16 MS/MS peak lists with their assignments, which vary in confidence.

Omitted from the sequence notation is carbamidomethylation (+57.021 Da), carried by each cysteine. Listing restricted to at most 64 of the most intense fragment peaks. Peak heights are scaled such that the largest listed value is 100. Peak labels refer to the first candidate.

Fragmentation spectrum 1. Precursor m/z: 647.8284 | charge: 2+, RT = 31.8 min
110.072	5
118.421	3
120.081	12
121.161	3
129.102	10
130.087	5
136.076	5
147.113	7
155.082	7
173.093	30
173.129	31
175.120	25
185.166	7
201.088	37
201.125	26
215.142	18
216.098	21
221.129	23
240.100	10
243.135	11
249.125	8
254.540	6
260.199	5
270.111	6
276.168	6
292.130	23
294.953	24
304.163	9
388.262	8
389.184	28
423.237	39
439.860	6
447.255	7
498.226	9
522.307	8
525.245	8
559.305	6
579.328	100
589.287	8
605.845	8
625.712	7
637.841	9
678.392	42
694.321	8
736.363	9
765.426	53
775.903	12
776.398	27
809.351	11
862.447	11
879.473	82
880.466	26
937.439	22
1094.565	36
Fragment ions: 175.120 is y1 +R, 276.168 is y2 +T, 423.237 is y3 +F, 522.307 is y4 +V, 579.328 is y5 +G, 678.392 is y6 +V, 765.426 is y7 +S, 879.473 is y8 +N, 1094.565 is y10 +SQ, 201.088 is b2 +AE, 862.447 is y8-NH3, 270.111 is b3-H2O, 173.093 is a2, 216.098 is internal SQ, 221.129 is internal FT-CO, 249.125 is internal FT, 120.081 is immonium F
Best candidate: AESQNSVGVFTR (99%)
Theoretical neutral mass: 1293.6313 Da | Backbone bonds with an ion: 9 of 11 | Precursor neutral mass: 1293.642 Da | Order not shown by the fragments: A1-E2, S3-Q4

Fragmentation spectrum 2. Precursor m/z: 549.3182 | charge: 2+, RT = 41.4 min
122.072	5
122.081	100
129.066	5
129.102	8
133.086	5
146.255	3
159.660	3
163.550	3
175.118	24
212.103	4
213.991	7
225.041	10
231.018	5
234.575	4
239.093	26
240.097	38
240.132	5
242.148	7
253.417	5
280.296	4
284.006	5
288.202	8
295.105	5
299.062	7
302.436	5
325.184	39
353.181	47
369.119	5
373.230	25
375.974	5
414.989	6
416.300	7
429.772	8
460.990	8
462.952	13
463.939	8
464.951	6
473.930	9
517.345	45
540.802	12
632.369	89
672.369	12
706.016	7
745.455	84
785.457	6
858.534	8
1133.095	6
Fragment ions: 175.118 is y1 +R, 288.202 is y2 +I, 240.132 is b2 +(pyro)-QK, 540.802 is parent-NH3++
Best candidate: (pyro)-QKLIDTQIR (50%); alternatively anything else (50%)
Precursor neutral mass: 1096.622 Da

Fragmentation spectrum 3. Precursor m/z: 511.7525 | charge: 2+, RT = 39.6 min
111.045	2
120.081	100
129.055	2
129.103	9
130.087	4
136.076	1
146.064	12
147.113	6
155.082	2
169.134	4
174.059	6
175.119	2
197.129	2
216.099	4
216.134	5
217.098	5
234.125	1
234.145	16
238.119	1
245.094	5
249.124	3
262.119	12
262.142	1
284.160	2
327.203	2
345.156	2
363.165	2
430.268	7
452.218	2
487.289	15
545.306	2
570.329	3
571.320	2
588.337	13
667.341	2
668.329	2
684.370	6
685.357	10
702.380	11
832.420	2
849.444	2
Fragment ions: 147.113 is y1 +K, 234.145 is y2 +S, 430.268 is y4 +PV, 487.289 is y5 +G, 588.337 is y6 +T, 702.380 is y7 +N, 849.444 is y8 +F, 174.059 is b1 +(ac)-M, 129.103 is y1-H2O, 130.087 is y1-NH3, 216.134 is y2-H2O, 570.329 is y6-H2O, 684.370 is y7-H2O, 685.357 is y7-NH3, 832.420 is y8-NH3, 146.064 is a1, 155.082 is internal GP, 169.134 is internal PV-CO, 197.129 is internal PV, 216.099 is internal NT, 234.125 is internal FN-CO, 262.119 is internal FN, 284.160 is internal PVS, 345.156 is internal FNT-H2O, 363.165 is internal FNT, 120.081 is immonium F
Best candidate: (ac)-MFNTGPVSK (99%)
Theoretical neutral mass: 1021.4903 Da | Backbone bonds with an ion: 7 of 8 | Precursor neutral mass: 1021.490 Da | Order not shown by the fragments: P6-V7

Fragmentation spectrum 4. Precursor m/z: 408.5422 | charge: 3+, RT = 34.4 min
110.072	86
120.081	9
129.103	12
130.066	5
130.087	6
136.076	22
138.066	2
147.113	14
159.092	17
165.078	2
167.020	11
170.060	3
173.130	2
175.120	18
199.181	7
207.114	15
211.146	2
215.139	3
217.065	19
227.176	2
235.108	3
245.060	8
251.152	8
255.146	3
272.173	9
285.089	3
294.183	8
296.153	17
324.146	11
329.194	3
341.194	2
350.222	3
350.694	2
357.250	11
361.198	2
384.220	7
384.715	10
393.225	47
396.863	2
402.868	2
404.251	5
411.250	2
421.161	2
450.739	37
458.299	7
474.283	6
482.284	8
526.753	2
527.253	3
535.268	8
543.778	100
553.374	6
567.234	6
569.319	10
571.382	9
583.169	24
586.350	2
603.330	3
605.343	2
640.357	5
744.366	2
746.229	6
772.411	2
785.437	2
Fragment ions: 175.120 is y1 +R, 272.173 is y2 +P, 586.350 is y5 +SAR, 329.194 is y6++ +A, 785.437 is y7 +Q, 393.225 is y7++, 450.739 is y8++ +D, 543.778 is y9++ +W, 324.146 is b2 +HW, 567.234 is b4 +DQ, 255.146 is y2-NH3, 411.250 is y3-NH3, 482.284 is y4-NH3, 569.319 is y5-NH3, 640.357 is y6-NH3, 384.220 is y7-H2O++, 384.715 is y7-NH3++, 535.268 is y9-NH3++, 421.161 is b3-H2O, 296.153 is a2, 402.868 is parent-NH3+++, 110.072 is immonium H, 159.092 is immonium W
Best candidate: HWDQASARPR (99%)
Theoretical neutral mass: 1222.5956 Da | Backbone bonds with an ion: 7 of 9 | Precursor neutral mass: 1222.605 Da | Order not shown by the fragments: S6-R8

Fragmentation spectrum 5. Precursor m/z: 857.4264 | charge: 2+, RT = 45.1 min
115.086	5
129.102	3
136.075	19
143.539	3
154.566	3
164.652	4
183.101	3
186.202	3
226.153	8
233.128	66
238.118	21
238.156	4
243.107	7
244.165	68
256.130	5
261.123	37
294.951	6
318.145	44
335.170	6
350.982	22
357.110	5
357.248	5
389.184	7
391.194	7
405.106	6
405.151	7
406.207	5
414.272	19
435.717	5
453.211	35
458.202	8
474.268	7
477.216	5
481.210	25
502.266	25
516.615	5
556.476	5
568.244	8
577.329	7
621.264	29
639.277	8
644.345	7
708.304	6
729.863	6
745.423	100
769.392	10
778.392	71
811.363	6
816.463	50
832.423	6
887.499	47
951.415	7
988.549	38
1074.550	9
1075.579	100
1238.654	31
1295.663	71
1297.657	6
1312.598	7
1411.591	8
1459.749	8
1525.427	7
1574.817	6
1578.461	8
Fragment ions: 244.165 is y2 +PK, 357.248 is y3 +L, 414.272 is y4 +G, 577.329 is y5 +Y, 745.423 is y7 +PA, 816.463 is y8 +A, 887.499 is y9 +A, 988.549 is y10 +T, 1075.579 is y11 +S, 1238.654 is y12 +Y, 1295.663 is y13 +G, 729.863 is y14++ +Y, 778.392 is y15++ +P, 256.130 is b3 +GTP, 639.277 is b6 +YGY, 129.102 is y1-H2O, 226.153 is y2-H2O, 769.392 is y15-H2O++, 238.118 is b3-H2O, 458.202 is b5-H2O, 621.264 is b6-H2O, 708.304 is b7-H2O, 951.415 is b10-H2O, 233.128 is internal PY-CO, 261.123 is internal PY, 318.145 is internal PYG, 389.184 is internal PAYG, 481.210 is internal PYGY, 502.266 is internal PAYGL, 568.244 is internal PYGYS, 136.075 is immonium Y
Best candidate: GTPYGYSTAAPAYGLPK (99%)
Theoretical neutral mass: 1712.8410 Da | Backbone bonds with an ion: 13 of 16 | Precursor neutral mass: 1712.838 Da | Order not shown by the fragments: G1-T2, P11-A12, P16-K17

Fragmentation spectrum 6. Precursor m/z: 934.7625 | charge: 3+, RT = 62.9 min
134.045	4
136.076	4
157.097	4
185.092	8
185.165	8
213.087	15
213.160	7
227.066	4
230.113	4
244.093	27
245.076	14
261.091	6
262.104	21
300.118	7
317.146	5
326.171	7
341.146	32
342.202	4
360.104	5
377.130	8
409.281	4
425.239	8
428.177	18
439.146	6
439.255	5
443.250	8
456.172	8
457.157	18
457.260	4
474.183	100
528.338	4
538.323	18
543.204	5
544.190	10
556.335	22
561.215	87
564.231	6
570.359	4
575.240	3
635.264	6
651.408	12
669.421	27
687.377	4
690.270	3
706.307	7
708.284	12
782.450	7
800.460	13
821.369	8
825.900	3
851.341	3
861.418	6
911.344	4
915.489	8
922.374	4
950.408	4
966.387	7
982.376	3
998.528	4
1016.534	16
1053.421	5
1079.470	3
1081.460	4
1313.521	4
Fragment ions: 134.045 is y1 +D, 262.104 is y2 +Q, 377.130 is y3 +D, 474.183 is y4 +P, 561.215 is y5 +S, 708.284 is y6 +F, 821.369 is y7 +L, 950.408 is y8 +E, 1081.460 is y9 +M, 213.160 is b2 +VI, 342.202 is b3 +E, 443.250 is b4 +T, 556.335 is b5 +L, 669.421 is b6 +L, 800.460 is b7 +M, 915.489 is b8 +D, 1016.534 is b9 +T, 244.093 is y2-H2O, 245.076 is y2-NH3, 360.104 is y3-NH3, 456.172 is y4-H2O, 457.157 is y4-NH3, 543.204 is y5-H2O, 544.190 is y5-NH3, 690.270 is y6-H2O, 425.239 is b4-H2O, 538.323 is b5-H2O, 651.408 is b6-H2O, 782.450 is b7-H2O, 998.528 is b9-H2O, 185.165 is a2, 528.338 is a5, 157.097 is internal PS-CO, 185.092 is internal PS, 213.087 is internal PD, 261.091 is internal ME, 300.118 is internal SPD, 341.146 is internal PDQ, 428.177 is internal SPDQ, 564.231 is internal PSSYE, 635.264 is internal PSSYEA, 136.076 is immonium Y
Best candidate: VIETLLMDTPSSYEAAMELFSPDQD (99%)
Theoretical neutral mass: 2801.2663 Da | Backbone bonds with an ion: 17 of 24 | Precursor neutral mass: 2801.266 Da | Order not shown by the fragments: V1-I2, P10-A16

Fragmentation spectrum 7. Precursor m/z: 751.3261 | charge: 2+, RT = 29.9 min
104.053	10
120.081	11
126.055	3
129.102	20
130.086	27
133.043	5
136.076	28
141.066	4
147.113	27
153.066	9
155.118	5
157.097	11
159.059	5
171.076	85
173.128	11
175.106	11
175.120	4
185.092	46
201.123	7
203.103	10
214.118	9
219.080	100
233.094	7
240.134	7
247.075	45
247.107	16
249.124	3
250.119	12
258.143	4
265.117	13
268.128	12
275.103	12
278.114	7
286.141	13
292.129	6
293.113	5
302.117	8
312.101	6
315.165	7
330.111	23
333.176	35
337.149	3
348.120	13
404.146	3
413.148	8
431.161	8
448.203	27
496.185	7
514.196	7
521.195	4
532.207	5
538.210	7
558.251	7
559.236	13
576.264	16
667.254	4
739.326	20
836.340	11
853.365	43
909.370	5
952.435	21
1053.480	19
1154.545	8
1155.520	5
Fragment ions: 147.113 is y1 +K, 333.176 is y3 +GE, 448.203 is y4 +D, 576.264 is y5 +Q, 739.326 is y6 +Y, 853.365 is y7 +N, 952.435 is y8 +V, 1053.480 is y9 +T, 247.075 is b2 +N(deam)M, 348.120 is b3 +T, 129.102 is y1-H2O, 130.086 is y1-NH3, 258.143 is y2-H2O, 315.165 is y3-H2O, 558.251 is y5-H2O, 559.236 is y5-NH3, 836.340 is y7-NH3, 330.111 is b3-H2O, 431.161 is b4-H2O, 532.207 is b5-H2O, 909.370 is b8-NH3, 219.080 is a2, 173.128 is internal TV-CO, 175.106 is internal TT-CO, 185.092 is internal TT-H2O, 201.123 is internal TV, 203.103 is internal TT, 214.118 is internal VN, 233.094 is internal MT, 250.119 is internal NY-CO, 278.114 is internal NY, 292.129 is internal YQ, 521.195 is internal NYQD, 104.053 is immonium M, 136.076 is immonium Y
Best candidate: N(deam)MTTTVNYQDGEK (99%)
Theoretical neutral mass: 1500.6402 Da | Backbone bonds with an ion: 10 of 12 | Precursor neutral mass: 1500.638 Da | Order not shown by the fragments: N1-M2, G11-E12

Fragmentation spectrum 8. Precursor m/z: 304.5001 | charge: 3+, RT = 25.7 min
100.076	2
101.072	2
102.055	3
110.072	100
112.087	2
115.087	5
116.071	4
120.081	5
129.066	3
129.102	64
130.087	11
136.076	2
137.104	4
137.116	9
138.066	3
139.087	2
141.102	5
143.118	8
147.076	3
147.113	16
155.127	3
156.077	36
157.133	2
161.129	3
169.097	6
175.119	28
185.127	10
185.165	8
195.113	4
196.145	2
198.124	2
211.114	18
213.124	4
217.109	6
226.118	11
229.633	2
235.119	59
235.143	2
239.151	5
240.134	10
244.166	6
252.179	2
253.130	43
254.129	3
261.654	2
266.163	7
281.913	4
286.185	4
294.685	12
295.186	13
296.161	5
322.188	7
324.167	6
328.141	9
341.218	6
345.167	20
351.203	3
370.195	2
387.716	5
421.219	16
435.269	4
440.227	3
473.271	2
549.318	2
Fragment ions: 156.077 is y1 +H, 253.130 is y2 +P, 324.167 is y3 +A, 421.219 is y4 +P, 211.114 is y4++, 549.318 is y5 +K, 387.716 is y7++ +PQ, 235.119 is b2 +HP, 138.066 is y1-H2O, 217.109 is b2-H2O, 345.167 is b3-H2O, 370.195 is b7-NH3++, 141.102 is internal PA-CO, 169.097 is internal PA, 198.124 is internal PQ-CO, 226.118 is internal PQ, 101.072 is immonium Q, 110.072 is immonium H
Best candidate: HPQKPAPH (99%)
Theoretical neutral mass: 910.4773 Da | Backbone bonds with an ion: 7 of 7 | Precursor neutral mass: 910.478 Da | Order not shown by the fragments: none

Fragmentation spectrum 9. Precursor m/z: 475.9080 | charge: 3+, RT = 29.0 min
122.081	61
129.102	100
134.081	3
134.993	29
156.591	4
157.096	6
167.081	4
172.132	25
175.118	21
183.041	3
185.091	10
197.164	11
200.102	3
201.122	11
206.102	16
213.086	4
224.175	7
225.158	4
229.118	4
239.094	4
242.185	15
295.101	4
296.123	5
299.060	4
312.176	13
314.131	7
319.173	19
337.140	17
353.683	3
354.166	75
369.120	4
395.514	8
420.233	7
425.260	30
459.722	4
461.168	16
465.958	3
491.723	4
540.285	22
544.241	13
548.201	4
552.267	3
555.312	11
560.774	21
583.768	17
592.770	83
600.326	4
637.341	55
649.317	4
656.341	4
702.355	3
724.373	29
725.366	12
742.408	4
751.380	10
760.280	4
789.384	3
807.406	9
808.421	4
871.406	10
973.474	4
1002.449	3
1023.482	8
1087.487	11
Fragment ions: 175.118 is y1 +R, 312.176 is y2 +H, 156.591 is y2++, 425.260 is y3 +L, 540.285 is y4 +D, 637.341 is y5 +P, 319.173 is y5++, 724.373 is y6 +S, 871.406 is y7 +M(ox), 1087.487 is y9 +SE, 544.241 is y9++, 592.770 is y10++ +P, 395.514 is y10+++, 649.317 is y11++ +L, 242.185 is b2 +KL, 555.312 is b5 +PSE, 702.355 is b6 +M(ox), 789.384 is b7 +S, 353.683 is y6-H2O++, 807.406 is y7-CH4SO, 491.723 is y8-H2O++, 1023.482 is y9-CH4SO, 560.774 is y10-CH4SO++, 583.768 is y10-H2O++, 224.175 is b2-H2O, 225.158 is b2-NH3, 157.096 is internal PS-CO, 167.081 is internal PS-H2O, 185.091 is internal PS, 201.122 is internal DL-CO, 213.086 is internal PD, 229.118 is internal DL, 296.123 is internal PSE-H2O, 314.131 is internal PSE, 461.168 is internal PSEM(ox), 548.201 is internal PSEM(ox)S
Best candidate: KLPSEM(ox)SPDLHR (99%)
Theoretical neutral mass: 1424.7082 Da | Backbone bonds with an ion: 10 of 11 | Precursor neutral mass: 1424.702 Da | Order not shown by the fragments: S4-E5

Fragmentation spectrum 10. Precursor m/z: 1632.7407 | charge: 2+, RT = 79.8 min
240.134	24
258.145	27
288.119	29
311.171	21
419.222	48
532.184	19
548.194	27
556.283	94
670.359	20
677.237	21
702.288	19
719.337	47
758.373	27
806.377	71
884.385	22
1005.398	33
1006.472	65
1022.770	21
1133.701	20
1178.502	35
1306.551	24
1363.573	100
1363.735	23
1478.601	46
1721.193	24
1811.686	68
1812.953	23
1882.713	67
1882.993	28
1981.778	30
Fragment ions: 419.222 is y4, 556.283 is y5 +H, 719.337 is y6 +Y, 806.377 is y7 +S, 258.145 is b3 +AVS, 702.288 is b7, 240.134 is b3-H2O, 311.171 is b4-H2O, 1005.398 is b10-H2O, 288.119 is internal SAE
Best candidate: AVSAEEDGYTLFVAGFEDGGAGDSLSYHSGQK (60%); alternatively anything else (40%)
Precursor neutral mass: 3263.467 Da

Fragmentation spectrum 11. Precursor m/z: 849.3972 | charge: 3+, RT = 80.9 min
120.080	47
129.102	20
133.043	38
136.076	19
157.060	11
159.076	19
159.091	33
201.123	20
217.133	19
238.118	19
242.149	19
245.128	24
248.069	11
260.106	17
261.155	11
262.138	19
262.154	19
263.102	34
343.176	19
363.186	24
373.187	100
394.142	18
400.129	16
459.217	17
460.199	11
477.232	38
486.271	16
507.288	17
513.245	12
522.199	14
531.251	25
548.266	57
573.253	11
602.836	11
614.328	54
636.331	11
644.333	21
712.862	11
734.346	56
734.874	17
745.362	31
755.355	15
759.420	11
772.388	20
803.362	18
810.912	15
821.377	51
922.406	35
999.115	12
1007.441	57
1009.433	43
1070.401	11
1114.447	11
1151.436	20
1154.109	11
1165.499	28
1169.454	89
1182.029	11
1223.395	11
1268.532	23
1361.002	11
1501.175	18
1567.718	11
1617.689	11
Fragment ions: 262.138 is y2 +DK, 363.186 is y3 +T, 477.232 is y4 +N, 548.266 is y5 +A, 734.346 is y6 +W, 821.377 is y7 +S, 159.076 is b2 +SA, 531.251 is b5 +PFQ, 644.333 is b6 +L, 772.388 is b7 +Q, 129.102 is y1-H2O, 459.217 is y4-H2O, 460.199 is y4-NH3, 803.362 is y7-H2O, 238.118 is b3-H2O, 513.245 is b5-H2O, 373.187 is internal PFQ, 394.142 is internal MFD, 486.271 is internal PFQL, 522.199 is internal QMFD, 614.328 is internal PFQLQ, 120.080 is immonium F, 133.043 is immonium C(cam), 159.091 is immonium W
Best candidate: SAPFQLQMFDIVCSTSWANTDK (90%)
Theoretical neutral mass: 2545.1617 Da | Backbone bonds with an ion: 10 of 21 | Precursor neutral mass: 2545.170 Da | Order not shown by the fragments: S1-A2, P3-Q5, M8-T15, D21-K22

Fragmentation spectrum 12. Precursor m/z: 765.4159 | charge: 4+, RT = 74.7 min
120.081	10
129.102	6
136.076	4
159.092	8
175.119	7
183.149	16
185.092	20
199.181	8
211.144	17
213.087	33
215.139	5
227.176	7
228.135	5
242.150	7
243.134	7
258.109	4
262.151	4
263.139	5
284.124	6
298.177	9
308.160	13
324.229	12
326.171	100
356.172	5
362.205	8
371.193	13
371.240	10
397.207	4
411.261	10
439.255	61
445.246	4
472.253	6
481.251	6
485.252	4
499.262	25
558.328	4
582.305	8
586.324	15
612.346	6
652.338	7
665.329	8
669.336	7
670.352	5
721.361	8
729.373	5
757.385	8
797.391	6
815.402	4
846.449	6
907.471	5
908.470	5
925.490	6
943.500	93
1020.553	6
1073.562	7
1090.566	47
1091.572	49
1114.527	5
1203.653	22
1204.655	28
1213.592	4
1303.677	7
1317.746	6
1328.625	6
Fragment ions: 362.205 is y3 +SQK, 499.262 is y4 +H, 612.346 is y5 +I, 846.449 is y7 +SF, 943.500 is y8 +P, 472.253 is y8++, 1090.566 is y9 +F, 1203.653 is y10 +L, 371.193 is b3 +(carb)-DLV, 129.102 is y1-H2O, 481.251 is y4-H2O, 925.490 is y8-H2O, 324.229 is internal PIL, 326.171 is internal DPI, 439.255 is internal DPIL, 445.246 is internal LFPS, 485.252 is internal SFIH, 582.305 is internal PSFIH, 669.336 is internal PSFIHS, 120.081 is immonium F, 1091.572 is y9 isotope, 1204.655 is y10 isotope
Best candidate: (carb)-DLVGNNTPIFFIRDPILFPSFIHSQK (90%)
Theoretical neutral mass: 3057.6076 Da | Backbone bonds with an ion: 8 of 25 | Precursor neutral mass: 3057.634 Da | Order not shown by the fragments: D1-V3, G4-I16, S20-F21, S24-K26

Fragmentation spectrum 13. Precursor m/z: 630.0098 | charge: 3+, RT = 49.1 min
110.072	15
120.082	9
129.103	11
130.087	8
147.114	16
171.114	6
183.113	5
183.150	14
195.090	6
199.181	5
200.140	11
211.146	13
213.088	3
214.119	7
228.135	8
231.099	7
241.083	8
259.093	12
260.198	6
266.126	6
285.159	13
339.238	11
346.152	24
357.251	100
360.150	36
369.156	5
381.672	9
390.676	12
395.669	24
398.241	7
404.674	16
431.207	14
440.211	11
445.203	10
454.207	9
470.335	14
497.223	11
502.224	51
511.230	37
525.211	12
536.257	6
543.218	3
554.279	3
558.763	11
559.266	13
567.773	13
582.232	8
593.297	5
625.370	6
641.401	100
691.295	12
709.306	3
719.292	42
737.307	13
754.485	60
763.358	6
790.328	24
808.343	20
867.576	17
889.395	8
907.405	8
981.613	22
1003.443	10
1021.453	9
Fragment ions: 147.114 is y1 +K, 260.198 is y2 +L, 357.251 is y3 +P, 470.335 is y4 +L, 641.401 is y6 +GN, 754.485 is y7 +L, 867.576 is y8 +L, 981.613 is y9 +N, 259.093 is b2 +EE, 543.218 is b4 +FH, 737.307 is b6 +GH, 369.156 is b6++, 808.343 is b7 +A, 404.674 is b7++, 907.405 is b8 +V, 454.207 is b8++, 1021.453 is b9 +N, 511.230 is b9++, 567.773 is b10++ +L, 129.103 is y1-H2O, 130.087 is y1-NH3, 339.238 is y3-H2O, 241.083 is b2-H2O, 525.211 is b4-H2O, 582.232 is b5-H2O, 719.292 is b6-H2O, 360.150 is b6-H2O++, 790.328 is b7-H2O, 395.669 is b7-H2O++, 889.395 is b8-H2O, 445.203 is b8-H2O++, 1003.443 is b9-H2O, 502.224 is b9-H2O++, 558.763 is b10-H2O++, 231.099 is a2, 709.306 is a6, 171.114 is internal AV, 183.150 is internal LP-CO, 195.090 is internal HG, 200.140 is internal NL-CO, 211.146 is internal LP, 214.119 is internal VN, 228.135 is internal NL, 266.126 is internal GHA, 285.159 is internal AVN, 398.241 is internal AVNL, 110.072 is immonium H, 120.082 is immonium F, 559.266 is b10-H2O++ isotope
Best candidate: EEFHGHAVNLLGNLPLK (99%)
Theoretical neutral mass: 1887.0003 Da | Backbone bonds with an ion: 12 of 16 | Precursor neutral mass: 1887.008 Da | Order not shown by the fragments: F3-H4, G5-H6, G12-N13

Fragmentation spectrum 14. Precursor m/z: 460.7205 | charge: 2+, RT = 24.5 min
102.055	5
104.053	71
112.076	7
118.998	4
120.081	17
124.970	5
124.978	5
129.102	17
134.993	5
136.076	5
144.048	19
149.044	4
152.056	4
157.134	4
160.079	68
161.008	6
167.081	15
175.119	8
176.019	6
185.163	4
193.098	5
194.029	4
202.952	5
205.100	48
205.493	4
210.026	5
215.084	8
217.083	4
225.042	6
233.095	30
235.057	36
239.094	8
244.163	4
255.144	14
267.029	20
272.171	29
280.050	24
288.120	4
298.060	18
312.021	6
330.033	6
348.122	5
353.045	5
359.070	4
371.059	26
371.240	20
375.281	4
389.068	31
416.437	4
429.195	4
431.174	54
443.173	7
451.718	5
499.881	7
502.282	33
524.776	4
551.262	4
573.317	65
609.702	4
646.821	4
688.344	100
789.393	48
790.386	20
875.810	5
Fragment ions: 175.119 is y1 +R, 272.171 is y2 +P, 371.240 is y3 +V, 502.282 is y4 +M, 573.317 is y5 +A, 688.344 is y6 +D, 789.393 is y7 +T, 233.095 is b2 +MT, 348.122 is b3 +D, 255.144 is y2-NH3, 215.084 is b2-H2O, 205.100 is a2, 451.718 is parent-H2O++, 217.083 is internal TD, 288.120 is internal TDA, 104.053 is immonium M
Best candidate: MTDAMVPR (99%)
Theoretical neutral mass: 919.4256 Da | Backbone bonds with an ion: 7 of 7 | Precursor neutral mass: 919.426 Da | Order not shown by the fragments: none

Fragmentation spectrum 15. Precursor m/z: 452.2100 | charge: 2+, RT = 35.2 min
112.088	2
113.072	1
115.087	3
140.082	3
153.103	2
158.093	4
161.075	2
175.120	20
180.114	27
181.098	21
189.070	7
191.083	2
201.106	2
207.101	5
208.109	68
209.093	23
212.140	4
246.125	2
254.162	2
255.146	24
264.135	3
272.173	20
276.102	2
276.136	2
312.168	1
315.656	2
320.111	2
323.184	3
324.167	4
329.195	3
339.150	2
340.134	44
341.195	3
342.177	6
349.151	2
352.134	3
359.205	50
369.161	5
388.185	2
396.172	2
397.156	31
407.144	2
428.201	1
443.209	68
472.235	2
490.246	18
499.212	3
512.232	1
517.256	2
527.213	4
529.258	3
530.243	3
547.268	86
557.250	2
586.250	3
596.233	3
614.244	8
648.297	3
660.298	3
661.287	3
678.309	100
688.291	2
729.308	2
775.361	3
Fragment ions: 175.120 is y1 +R, 272.173 is y2 +P, 359.205 is y3 +S, 490.246 is y4 +M, 547.268 is y5 +G, 678.309 is y6 +M, 775.361 is y7 +P, 388.185 is y7++, 729.308 is b7, 158.093 is y1-NH3, 254.162 is y2-H2O, 255.146 is y2-NH3, 341.195 is y3-H2O, 342.177 is y3-NH3, 472.235 is y4-H2O, 529.258 is y5-H2O, 530.243 is y5-NH3, 660.298 is y6-H2O, 661.287 is y6-NH3, 208.109 is b2-H2O, 209.093 is b2-NH3, 339.150 is b3-H2O, 340.134 is b3-NH3, 396.172 is b4-H2O, 397.156 is b4-NH3, 527.213 is b5-H2O, 614.244 is b6-H2O, 443.209 is parent-H2O++, 161.075 is internal MG-CO, 189.070 is internal MG, 276.102 is internal GMS, 320.111 is internal MGM, 407.144 is internal MGMS, 112.088 is immonium R-NH3
Best candidate: QPMGMSPR (90%)
Theoretical neutral mass: 902.4102 Da | Backbone bonds with an ion: 7 of 7 | Precursor neutral mass: 902.405 Da | Order not shown by the fragments: none

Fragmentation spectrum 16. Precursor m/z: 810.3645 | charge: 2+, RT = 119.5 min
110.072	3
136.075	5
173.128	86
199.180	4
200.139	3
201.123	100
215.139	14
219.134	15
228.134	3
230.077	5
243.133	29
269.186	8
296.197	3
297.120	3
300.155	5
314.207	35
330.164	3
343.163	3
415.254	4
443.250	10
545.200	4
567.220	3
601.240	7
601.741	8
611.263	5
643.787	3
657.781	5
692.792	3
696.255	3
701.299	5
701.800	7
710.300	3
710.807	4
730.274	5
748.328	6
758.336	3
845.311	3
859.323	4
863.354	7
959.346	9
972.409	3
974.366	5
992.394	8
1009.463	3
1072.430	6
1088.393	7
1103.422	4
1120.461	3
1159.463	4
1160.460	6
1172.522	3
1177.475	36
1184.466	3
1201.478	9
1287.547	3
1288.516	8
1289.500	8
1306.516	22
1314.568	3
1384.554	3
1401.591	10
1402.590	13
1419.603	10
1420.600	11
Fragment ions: 219.134 is y2 +LS, 611.263 is y5 +YNN(deam), 748.328 is y6 +H, 863.354 is y7 +D, 992.394 is y8 +E, 1120.461 is y9 +Q, 1177.475 is y10 +G, 1306.516 is y11 +E, 1419.603 is y12 +L, 710.300 is y12++, 201.123 is b2 +SL, 314.207 is b3 +L, 443.250 is b4 +E, 1009.463 is b9, 1172.522 is b10 +Y, 643.787 is b11++ +N, 1401.591 is b12 +N(deam), 701.299 is b12++, 1103.422 is y9-NH3, 1159.463 is y10-H2O, 1160.460 is y10-NH3, 1288.516 is y11-H2O, 1289.500 is y11-NH3, 758.336 is y13-NH3++, 296.197 is b3-H2O, 1384.554 is b12-NH3, 692.792 is b12-NH3++, 173.128 is a2, 415.254 is a4, 215.139 is internal LE-CO, 230.077 is internal NN(deam), 243.133 is internal LE, 300.155 is internal LEG, 343.163 is internal NN(deam)L, 545.200 is internal EDHY, 110.072 is immonium H, 136.075 is immonium Y, 701.800 is b12++ isotope, 710.807 is y12++ isotope, 1402.590 is b12 isotope, 1420.600 is y12 isotope
Best candidate: SLLEGQEDHYNN(deam)LS (50%); alternatively SLLEGQEDHYN(deam)NLS (45%)
The fragments leave the site open.
Precursor neutral mass: 1618.714 Da

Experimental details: Species of origin: Homo sapiens. Peptide fragmentation: HCD.